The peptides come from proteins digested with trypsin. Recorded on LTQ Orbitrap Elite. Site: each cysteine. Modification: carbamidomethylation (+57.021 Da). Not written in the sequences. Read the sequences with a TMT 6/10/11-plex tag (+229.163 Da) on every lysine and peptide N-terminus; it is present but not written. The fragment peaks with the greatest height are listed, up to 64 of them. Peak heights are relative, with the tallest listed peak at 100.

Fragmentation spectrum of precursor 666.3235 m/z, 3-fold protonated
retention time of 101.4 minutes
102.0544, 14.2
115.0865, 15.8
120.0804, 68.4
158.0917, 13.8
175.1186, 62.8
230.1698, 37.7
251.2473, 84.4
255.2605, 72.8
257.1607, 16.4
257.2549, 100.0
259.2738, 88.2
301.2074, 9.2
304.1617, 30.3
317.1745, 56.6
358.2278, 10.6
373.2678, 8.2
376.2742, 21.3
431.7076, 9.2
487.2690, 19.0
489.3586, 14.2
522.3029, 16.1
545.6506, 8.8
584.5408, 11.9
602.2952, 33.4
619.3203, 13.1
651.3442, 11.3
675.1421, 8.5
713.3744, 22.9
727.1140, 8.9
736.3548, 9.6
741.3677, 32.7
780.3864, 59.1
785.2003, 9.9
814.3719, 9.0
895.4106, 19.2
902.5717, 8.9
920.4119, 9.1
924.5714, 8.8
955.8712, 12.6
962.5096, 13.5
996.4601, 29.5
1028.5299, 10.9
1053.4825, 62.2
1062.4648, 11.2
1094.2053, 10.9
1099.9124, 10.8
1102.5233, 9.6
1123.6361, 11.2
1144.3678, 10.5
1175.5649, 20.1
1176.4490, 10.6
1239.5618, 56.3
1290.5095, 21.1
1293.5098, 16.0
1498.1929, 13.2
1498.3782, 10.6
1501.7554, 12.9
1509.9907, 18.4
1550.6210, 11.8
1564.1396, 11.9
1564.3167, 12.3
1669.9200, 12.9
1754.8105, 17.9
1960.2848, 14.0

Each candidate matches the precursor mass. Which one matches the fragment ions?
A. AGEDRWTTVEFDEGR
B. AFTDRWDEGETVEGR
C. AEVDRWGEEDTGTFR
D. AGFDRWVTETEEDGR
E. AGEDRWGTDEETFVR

Candidate E, AGEDRWGTDEETFVR.

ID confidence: very strong, 99%
Identified fragments:
y1 175.1186
y4 522.3029
y5 651.3442
y6 780.3864
y7 895.4106
y8 996.4601
y9 1053.4825
y10 1239.5618
b1 301.2074
b2 358.2278
b3 487.2690
b4 602.2952
y1-NH3 158.0917
y2-NH3 257.1607
y5-H2O++ 317.1745
b5-NH3 741.3677
immonium E 102.0544
immonium F 120.0804
whole tag 230.1698